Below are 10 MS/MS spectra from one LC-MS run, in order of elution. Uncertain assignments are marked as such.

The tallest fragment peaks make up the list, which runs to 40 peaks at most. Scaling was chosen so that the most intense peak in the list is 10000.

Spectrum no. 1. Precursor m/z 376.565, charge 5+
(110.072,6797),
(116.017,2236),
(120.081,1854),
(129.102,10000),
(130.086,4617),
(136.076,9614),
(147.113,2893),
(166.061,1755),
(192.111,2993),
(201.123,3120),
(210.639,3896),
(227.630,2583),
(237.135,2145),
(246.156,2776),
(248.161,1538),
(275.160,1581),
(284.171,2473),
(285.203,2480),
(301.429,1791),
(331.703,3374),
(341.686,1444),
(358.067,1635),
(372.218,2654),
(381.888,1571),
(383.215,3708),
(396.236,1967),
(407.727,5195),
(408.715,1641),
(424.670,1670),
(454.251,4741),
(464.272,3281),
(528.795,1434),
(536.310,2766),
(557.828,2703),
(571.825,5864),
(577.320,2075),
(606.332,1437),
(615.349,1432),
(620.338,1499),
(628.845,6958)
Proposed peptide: VHC(+57.02)C(+57.02)PHGTSC(+57.02)DLAHAR isolated at M+1
Probability: 90%
Other possibilities: n/a
Annotation:
(110.072,6797) (immonium H),
(116.017,2236) (?),
(120.081,1854) (?),
(129.102,10000) (?),
(130.086,4617) (?),
(136.076,9614) (?),
(147.113,2893) (?),
(166.061,1755) (?),
(192.111,2993) (y3++),
(201.123,3120) (?),
(210.639,3896) (?),
(227.630,2583) (y4++),
(237.135,2145) (b2),
(246.156,2776) (y2),
(248.161,1538) (?),
(275.160,1581) (?),
(284.171,2473) (y5++),
(285.203,2480) (?),
(301.429,1791) (?),
(331.703,3374) (?),
(341.686,1444) (y6++),
(358.067,1635) (?),
(372.218,2654) (?),
(381.888,1571) (?),
(383.215,3708) (y3),
(396.236,1967) (?),
(407.727,5195) (?),
(408.715,1641) (?),
(424.670,1670) (b7++),
(454.251,4741) (y4),
(464.272,3281) (?),
(528.795,1434) (?),
(536.310,2766) (?),
(557.828,2703) (?),
(571.825,5864) (?),
(577.320,2075) (?),
(606.332,1437) (?),
(615.349,1432) (?),
(620.338,1499) (?),
(628.845,6958) (?)

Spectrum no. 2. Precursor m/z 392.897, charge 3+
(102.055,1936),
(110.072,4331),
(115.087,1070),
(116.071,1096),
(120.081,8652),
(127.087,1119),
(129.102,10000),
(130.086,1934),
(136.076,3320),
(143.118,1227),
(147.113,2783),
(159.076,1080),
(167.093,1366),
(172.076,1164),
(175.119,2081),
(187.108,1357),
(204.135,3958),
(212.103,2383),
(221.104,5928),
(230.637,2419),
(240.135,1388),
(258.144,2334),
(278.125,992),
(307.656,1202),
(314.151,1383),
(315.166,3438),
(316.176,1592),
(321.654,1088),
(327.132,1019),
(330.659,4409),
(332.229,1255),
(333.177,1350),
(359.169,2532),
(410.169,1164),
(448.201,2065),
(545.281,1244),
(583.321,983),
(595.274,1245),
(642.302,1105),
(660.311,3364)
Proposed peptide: RPLESYVK(+57.02)K
Probability: 40%
Other possibilities: n/a
Annotation:
(102.055,1936) (immonium E),
(110.072,4331) (?),
(115.087,1070) (?),
(116.071,1096) (?),
(120.081,8652) (?),
(127.087,1119) (?),
(129.102,10000) (y1-H2O),
(130.086,1934) (y1-NH3),
(136.076,3320) (immonium Y),
(143.118,1227) (?),
(147.113,2783) (y1),
(159.076,1080) (?),
(167.093,1366) (?),
(172.076,1164) (?),
(175.119,2081) (b3-H2O++),
(187.108,1357) (?),
(204.135,3958) (?),
(212.103,2383) (?),
(221.104,5928) (?),
(230.637,2419) (?),
(240.135,1388) (b4-NH3++),
(258.144,2334) (?),
(278.125,992) (?),
(307.656,1202) (?),
(314.151,1383) (?),
(315.166,3438) (?),
(316.176,1592) (?),
(321.654,1088) (?),
(327.132,1019) (?),
(330.659,4409) (?),
(332.229,1255) (y2),
(333.177,1350) (?),
(359.169,2532) (?),
(410.169,1164) (?),
(448.201,2065) (?),
(545.281,1244) (?),
(583.321,983) (b5),
(595.274,1245) (?),
(642.302,1105) (?),
(660.311,3364) (?)

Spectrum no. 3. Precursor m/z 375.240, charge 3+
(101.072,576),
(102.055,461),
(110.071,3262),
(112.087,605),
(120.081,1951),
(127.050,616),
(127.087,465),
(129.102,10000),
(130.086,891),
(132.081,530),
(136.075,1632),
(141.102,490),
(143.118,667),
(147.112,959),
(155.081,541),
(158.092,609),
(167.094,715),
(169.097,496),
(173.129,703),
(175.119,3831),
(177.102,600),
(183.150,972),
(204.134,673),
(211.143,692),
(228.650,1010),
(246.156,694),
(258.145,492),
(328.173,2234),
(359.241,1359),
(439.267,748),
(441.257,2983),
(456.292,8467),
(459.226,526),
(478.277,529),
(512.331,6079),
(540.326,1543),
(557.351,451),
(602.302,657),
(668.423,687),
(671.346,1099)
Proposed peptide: (+57.02)-RLNVKPLAR
Probability: 70%
Other possibilities: n/a
Annotation:
(101.072,576) (?),
(102.055,461) (?),
(110.071,3262) (?),
(112.087,605) (immonium R-NH3),
(120.081,1951) (?),
(127.050,616) (?),
(127.087,465) (?),
(129.102,10000) (?),
(130.086,891) (?),
(132.081,530) (?),
(136.075,1632) (?),
(141.102,490) (?),
(143.118,667) (?),
(147.112,959) (?),
(155.081,541) (?),
(158.092,609) (y1-NH3),
(167.094,715) (?),
(169.097,496) (?),
(173.129,703) (?),
(175.119,3831) (y1),
(177.102,600) (?),
(183.150,972) (?),
(204.134,673) (?),
(211.143,692) (?),
(228.650,1010) (y4++),
(246.156,694) (y2),
(258.145,492) (?),
(328.173,2234) (?),
(359.241,1359) (y3),
(439.267,748) (y4-NH3),
(441.257,2983) (b3),
(456.292,8467) (y4),
(459.226,526) (?),
(478.277,529) (?),
(512.331,6079) (a4),
(540.326,1543) (b4),
(557.351,451) (?),
(602.302,657) (?),
(668.423,687) (b5),
(671.346,1099) (?)

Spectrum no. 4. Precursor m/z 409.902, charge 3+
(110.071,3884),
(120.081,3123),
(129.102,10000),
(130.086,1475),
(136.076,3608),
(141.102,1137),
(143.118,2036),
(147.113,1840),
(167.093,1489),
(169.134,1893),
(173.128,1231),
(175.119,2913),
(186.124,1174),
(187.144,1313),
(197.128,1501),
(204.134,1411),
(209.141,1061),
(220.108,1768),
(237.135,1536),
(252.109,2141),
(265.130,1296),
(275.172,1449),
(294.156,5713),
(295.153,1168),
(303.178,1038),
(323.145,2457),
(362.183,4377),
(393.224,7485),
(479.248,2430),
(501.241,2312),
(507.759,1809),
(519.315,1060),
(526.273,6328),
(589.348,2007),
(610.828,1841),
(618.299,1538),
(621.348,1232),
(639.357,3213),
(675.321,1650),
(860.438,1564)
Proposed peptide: VH(+57.02)VPVIGGHAGK
Probability: 35%
Other possibilities: (+57.02)-VHVPVIGGHAGK [35%]
Annotation under the best match:
(110.071,3884) (immonium H),
(120.081,3123) (?),
(129.102,10000) (y1-H2O),
(130.086,1475) (y1-NH3),
(136.076,3608) (?),
(141.102,1137) (?),
(143.118,2036) (?),
(147.113,1840) (y1),
(167.093,1489) (?),
(169.134,1893) (?),
(173.128,1231) (?),
(175.119,2913) (?),
(186.124,1174) (y2-H2O),
(187.144,1313) (?),
(197.128,1501) (?),
(204.134,1411) (y2),
(209.141,1061) (?),
(220.108,1768) (?),
(237.135,1536) (?),
(252.109,2141) (GGH internal),
(265.130,1296) (?),
(275.172,1449) (y3),
(294.156,5713) (b2),
(295.153,1168) (?),
(303.178,1038) (?),
(323.145,2457) (GGHA internal),
(362.183,4377) (?),
(393.224,7485) (b3),
(479.248,2430) (?),
(501.241,2312) (?),
(507.759,1809) (?),
(519.315,1060) (?),
(526.273,6328) (y6),
(589.348,2007) (b5),
(610.828,1841) (?),
(618.299,1538) (?),
(621.348,1232) (?),
(639.357,3213) (y7),
(675.321,1650) (?),
(860.438,1564) (?)

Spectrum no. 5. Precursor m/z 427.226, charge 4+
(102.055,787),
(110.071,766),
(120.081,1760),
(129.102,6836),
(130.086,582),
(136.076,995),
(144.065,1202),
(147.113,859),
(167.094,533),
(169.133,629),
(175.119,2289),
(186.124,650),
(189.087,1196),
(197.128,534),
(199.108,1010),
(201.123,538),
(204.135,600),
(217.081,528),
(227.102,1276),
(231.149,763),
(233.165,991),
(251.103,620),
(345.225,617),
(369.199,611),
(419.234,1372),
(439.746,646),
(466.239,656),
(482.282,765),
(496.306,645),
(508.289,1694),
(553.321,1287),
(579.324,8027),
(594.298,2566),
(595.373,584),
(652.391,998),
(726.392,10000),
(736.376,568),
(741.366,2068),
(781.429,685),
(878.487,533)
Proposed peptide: DTGKTPVEPEVAIH(+57.02)R
Probability: 90%
Other possibilities: n/a
Annotation:
(102.055,787) (immonium E),
(110.071,766) (immonium H),
(120.081,1760) (?),
(129.102,6836) (?),
(130.086,582) (?),
(136.076,995) (?),
(144.065,1202) (?),
(147.113,859) (?),
(167.094,533) (?),
(169.133,629) (?),
(175.119,2289) (y1),
(186.124,650) (?),
(189.087,1196) (a2),
(197.128,534) (?),
(199.108,1010) (?),
(201.123,538) (?),
(204.135,600) (?),
(217.081,528) (b2),
(227.102,1276) (?),
(231.149,763) (?),
(233.165,991) (?),
(251.103,620) (?),
(345.225,617) (?),
(369.199,611) (y2),
(419.234,1372) (?),
(439.746,646) (y7++),
(466.239,656) (?),
(482.282,765) (y3),
(496.306,645) (?),
(508.289,1694) (?),
(553.321,1287) (y4),
(579.324,8027) (?),
(594.298,2566) (?),
(595.373,584) (?),
(652.391,998) (y5),
(726.392,10000) (?),
(736.376,568) (?),
(741.366,2068) (?),
(781.429,685) (y6),
(878.487,533) (y7)

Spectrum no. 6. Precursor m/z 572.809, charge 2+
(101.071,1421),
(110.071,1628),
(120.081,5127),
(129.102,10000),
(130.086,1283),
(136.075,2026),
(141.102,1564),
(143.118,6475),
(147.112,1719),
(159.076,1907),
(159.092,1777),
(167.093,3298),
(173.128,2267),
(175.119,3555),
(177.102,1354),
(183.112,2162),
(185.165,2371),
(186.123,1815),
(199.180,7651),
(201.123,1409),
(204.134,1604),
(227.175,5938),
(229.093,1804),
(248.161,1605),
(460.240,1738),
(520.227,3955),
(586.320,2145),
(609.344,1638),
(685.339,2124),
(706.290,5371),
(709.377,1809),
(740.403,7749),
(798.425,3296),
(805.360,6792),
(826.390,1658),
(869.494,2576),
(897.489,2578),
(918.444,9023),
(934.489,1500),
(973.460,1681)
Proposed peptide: LIIVE(+57.02)GC(+57.02)QR
Probability: 75%
Other possibilities: n/a
Annotation:
(101.071,1421) (immonium Q),
(110.071,1628) (?),
(120.081,5127) (?),
(129.102,10000) (?),
(130.086,1283) (?),
(136.075,2026) (?),
(141.102,1564) (?),
(143.118,6475) (?),
(147.112,1719) (?),
(159.076,1907) (?),
(159.092,1777) (?),
(167.093,3298) (?),
(173.128,2267) (?),
(175.119,3555) (y1),
(177.102,1354) (?),
(183.112,2162) (?),
(185.165,2371) (?),
(186.123,1815) (?),
(199.180,7651) (a2),
(201.123,1409) (?),
(204.134,1604) (?),
(227.175,5938) (b2),
(229.093,1804) (?),
(248.161,1605) (?),
(460.240,1738) (?),
(520.227,3955) (y4),
(586.320,2145) (?),
(609.344,1638) (?),
(685.339,2124) (?),
(706.290,5371) (y5),
(709.377,1809) (?),
(740.403,7749) (?),
(798.425,3296) (?),
(805.360,6792) (y6),
(826.390,1658) (?),
(869.494,2576) (?),
(897.489,2578) (?),
(918.444,9023) (y7),
(934.489,1500) (?),
(973.460,1681) (?)

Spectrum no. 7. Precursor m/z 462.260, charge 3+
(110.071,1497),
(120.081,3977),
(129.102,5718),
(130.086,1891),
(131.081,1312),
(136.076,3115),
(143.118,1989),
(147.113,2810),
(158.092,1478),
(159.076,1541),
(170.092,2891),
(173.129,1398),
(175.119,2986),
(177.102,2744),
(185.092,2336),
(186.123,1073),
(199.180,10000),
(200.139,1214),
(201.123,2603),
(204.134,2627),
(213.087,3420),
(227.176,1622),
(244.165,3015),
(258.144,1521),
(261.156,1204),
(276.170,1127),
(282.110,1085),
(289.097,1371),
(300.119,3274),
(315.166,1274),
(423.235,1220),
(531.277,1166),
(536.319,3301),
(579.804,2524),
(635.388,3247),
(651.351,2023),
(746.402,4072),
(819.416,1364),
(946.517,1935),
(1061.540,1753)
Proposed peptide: LIPDSIGKD(+57.02)IEK
Probability: 15%
Other possibilities: LIPDSIGKDIE(+57.02)K [15%]; LIPDSIGK(+57.02)DIEK [5%]
Annotation under the best match:
(110.071,1497) (?),
(120.081,3977) (?),
(129.102,5718) (y1-H2O),
(130.086,1891) (y1-NH3),
(131.081,1312) (?),
(136.076,3115) (?),
(143.118,1989) (?),
(147.113,2810) (y1),
(158.092,1478) (?),
(159.076,1541) (?),
(170.092,2891) (?),
(173.129,1398) (?),
(175.119,2986) (?),
(177.102,2744) (?),
(185.092,2336) (?),
(186.123,1073) (?),
(199.180,10000) (a2),
(200.139,1214) (?),
(201.123,2603) (?),
(204.134,2627) (?),
(213.087,3420) (?),
(227.176,1622) (b2),
(244.165,3015) (?),
(258.144,1521) (y2-H2O),
(261.156,1204) (?),
(276.170,1127) (?),
(282.110,1085) (PDS-H2O internal),
(289.097,1371) (?),
(300.119,3274) (PDS internal),
(315.166,1274) (?),
(423.235,1220) (?),
(531.277,1166) (y9++),
(536.319,3301) (?),
(579.804,2524) (y10++),
(635.388,3247) (?),
(651.351,2023) (?),
(746.402,4072) (y6),
(819.416,1364) (?),
(946.517,1935) (y8),
(1061.540,1753) (y9)

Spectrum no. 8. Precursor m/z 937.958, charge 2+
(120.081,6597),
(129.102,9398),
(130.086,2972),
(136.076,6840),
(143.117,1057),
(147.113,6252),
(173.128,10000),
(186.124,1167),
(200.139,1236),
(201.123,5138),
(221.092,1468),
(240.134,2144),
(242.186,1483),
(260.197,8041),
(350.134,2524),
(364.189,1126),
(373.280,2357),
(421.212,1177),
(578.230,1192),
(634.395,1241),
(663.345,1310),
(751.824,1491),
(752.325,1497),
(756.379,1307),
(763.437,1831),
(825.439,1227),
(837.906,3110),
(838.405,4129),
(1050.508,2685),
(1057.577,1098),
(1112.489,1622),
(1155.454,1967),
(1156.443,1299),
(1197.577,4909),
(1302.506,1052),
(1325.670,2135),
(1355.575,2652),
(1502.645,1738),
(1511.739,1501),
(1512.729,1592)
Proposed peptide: SIYGEKFD(+57.02)DENFILK
Probability: 40%
Other possibilities: SIYGEKFDD(+57.02)ENFILK [35%]
Annotation under the best match:
(120.081,6597) (immonium F),
(129.102,9398) (y1-H2O),
(130.086,2972) (y1-NH3),
(136.076,6840) (immonium Y),
(143.117,1057) (?),
(147.113,6252) (y1),
(173.128,10000) (a2),
(186.124,1167) (?),
(200.139,1236) (?),
(201.123,5138) (b2),
(221.092,1468) (YG internal),
(240.134,2144) (?),
(242.186,1483) (y2-H2O),
(260.197,8041) (y2),
(350.134,2524) (YGE internal),
(364.189,1126) (b3),
(373.280,2357) (y3),
(421.212,1177) (b4),
(578.230,1192) (?),
(634.395,1241) (y5),
(663.345,1310) (y10++),
(751.824,1491) (b12++),
(752.325,1497) (b12++ isotope),
(756.379,1307) (y12++),
(763.437,1831) (y6),
(825.439,1227) (?),
(837.906,3110) (y13++),
(838.405,4129) (y13++ isotope),
(1050.508,2685) (y8),
(1057.577,1098) (?),
(1112.489,1622) (b9),
(1155.454,1967) (?),
(1156.443,1299) (?),
(1197.577,4909) (y9),
(1302.506,1052) (?),
(1325.670,2135) (y10),
(1355.575,2652) (b11),
(1502.645,1738) (b12),
(1511.739,1501) (y12),
(1512.729,1592) (y12 isotope)

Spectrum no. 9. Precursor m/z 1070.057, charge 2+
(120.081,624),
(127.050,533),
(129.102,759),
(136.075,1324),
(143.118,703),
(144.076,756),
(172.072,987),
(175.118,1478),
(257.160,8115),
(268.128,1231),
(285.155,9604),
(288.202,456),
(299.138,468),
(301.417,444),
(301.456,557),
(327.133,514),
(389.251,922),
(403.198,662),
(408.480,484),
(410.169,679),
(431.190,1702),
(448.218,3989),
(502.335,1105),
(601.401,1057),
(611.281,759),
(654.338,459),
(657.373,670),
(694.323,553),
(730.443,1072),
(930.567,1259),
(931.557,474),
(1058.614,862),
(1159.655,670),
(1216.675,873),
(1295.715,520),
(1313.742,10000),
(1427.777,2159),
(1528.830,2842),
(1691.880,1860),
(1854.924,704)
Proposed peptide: (+57.02)-NLYYTNPGTQSIEVLTLR
Probability: 85%
Other possibilities: n/a
Annotation:
(120.081,624) (?),
(127.050,533) (?),
(129.102,759) (?),
(136.075,1324) (immonium Y),
(143.118,703) (?),
(144.076,756) (a1),
(172.072,987) (b1),
(175.118,1478) (y1),
(257.160,8115) (a2),
(268.128,1231) (b2-NH3),
(285.155,9604) (b2),
(288.202,456) (y2),
(299.138,468) (YY-CO internal),
(301.417,444) (?),
(301.456,557) (?),
(327.133,514) (YY internal),
(389.251,922) (y3),
(403.198,662) (?),
(408.480,484) (?),
(410.169,679) (?),
(431.190,1702) (b3-NH3),
(448.218,3989) (b3),
(502.335,1105) (y4),
(601.401,1057) (y5),
(611.281,759) (b4),
(654.338,459) (?),
(657.373,670) (y12++),
(694.323,553) (b5-H2O),
(730.443,1072) (y6),
(930.567,1259) (y8),
(931.557,474) (?),
(1058.614,862) (y9),
(1159.655,670) (y10),
(1216.675,873) (y11),
(1295.715,520) (y12-H2O),
(1313.742,10000) (y12),
(1427.777,2159) (y13),
(1528.830,2842) (y14),
(1691.880,1860) (y15),
(1854.924,704) (?)

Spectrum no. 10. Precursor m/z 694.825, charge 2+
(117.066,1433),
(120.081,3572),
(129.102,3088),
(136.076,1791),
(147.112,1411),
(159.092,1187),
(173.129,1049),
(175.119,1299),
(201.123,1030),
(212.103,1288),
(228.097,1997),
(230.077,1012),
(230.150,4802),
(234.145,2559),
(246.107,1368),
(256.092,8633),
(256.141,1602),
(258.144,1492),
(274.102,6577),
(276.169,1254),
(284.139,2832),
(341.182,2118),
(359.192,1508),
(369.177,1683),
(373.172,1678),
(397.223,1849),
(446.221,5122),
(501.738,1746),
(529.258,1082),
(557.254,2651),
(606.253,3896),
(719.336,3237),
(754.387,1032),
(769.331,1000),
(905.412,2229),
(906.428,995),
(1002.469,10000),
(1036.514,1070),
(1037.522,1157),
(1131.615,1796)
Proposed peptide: N(+0.98)GTLPWLC(+57.02)PDSK
Probability: 98%
Other possibilities: n/a
Annotation:
(117.066,1433) (?),
(120.081,3572) (?),
(129.102,3088) (y1-H2O),
(136.076,1791) (?),
(147.112,1411) (y1),
(159.092,1187) (immonium W),
(173.129,1049) (?),
(175.119,1299) (?),
(201.123,1030) (?),
(212.103,1288) (?),
(228.097,1997) (?),
(230.077,1012) (?),
(230.150,4802) (?),
(234.145,2559) (y2),
(246.107,1368) (a3),
(256.092,8633) (b3-H2O),
(256.141,1602) (PW-CO internal),
(258.144,1492) (?),
(274.102,6577) (b3),
(276.169,1254) (?),
(284.139,2832) (PW internal),
(341.182,2118) (?),
(359.192,1508) (?),
(369.177,1683) (b4-H2O),
(373.172,1678) (?),
(397.223,1849) (LPW internal),
(446.221,5122) (y4),
(501.738,1746) (y8++),
(529.258,1082) (?),
(557.254,2651) (PWLC(+57.02) internal),
(606.253,3896) (y5),
(719.336,3237) (y6),
(754.387,1032) (?),
(769.331,1000) (PWLC(+57.02)PD internal),
(905.412,2229) (y7),
(906.428,995) (?),
(1002.469,10000) (y8),
(1036.514,1070) (?),
(1037.522,1157) (?),
(1131.615,1796) (?)

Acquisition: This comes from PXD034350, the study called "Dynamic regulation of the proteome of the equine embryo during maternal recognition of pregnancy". The sample comes from Equus caballus. Sample conditions: material: embryo (conceptus). Proteins were subjected to digestion with trypsin. Instrument: Q Exactive HF; fragmentation: HCD.